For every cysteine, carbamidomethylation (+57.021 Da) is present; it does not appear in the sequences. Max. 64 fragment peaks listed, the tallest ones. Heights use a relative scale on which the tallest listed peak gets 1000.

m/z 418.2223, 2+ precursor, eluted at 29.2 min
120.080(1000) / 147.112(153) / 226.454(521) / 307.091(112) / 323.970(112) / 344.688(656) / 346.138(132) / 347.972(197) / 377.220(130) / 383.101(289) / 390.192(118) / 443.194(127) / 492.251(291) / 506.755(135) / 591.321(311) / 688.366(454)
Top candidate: FPVDMVK
Estimated confidence: firm, 99%
Modified residues: none
Formula: C39H62N8O10S
Calculated monoisotopic mass: 834.4310 Da
Error: -1.1 ppm
Intensity explained: 66%
Backbone bonds with an ion: 5 of 6
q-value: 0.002
Measured neutral mass: 834.430 Da
Order taken from the database: M5-V6
Assignments:
* 120.080 = imm F
* 147.112 = y1
* 344.688 = y6²⁺
* 377.220 = y3
* 443.194 = internal PVDM
* 492.251 = y4
* 591.321 = y5
* 688.366 = y6

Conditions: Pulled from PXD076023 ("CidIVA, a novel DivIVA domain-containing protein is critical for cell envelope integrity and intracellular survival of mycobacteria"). Sample conditions: organism: Mycobacterium smegmatis; material: cell lysate immunoprecipitate; treatment: anti-FLAG pull-down; time: 12 h growth. Peptides were produced with trypsin as the protease. Setup: orbitrap, HCD.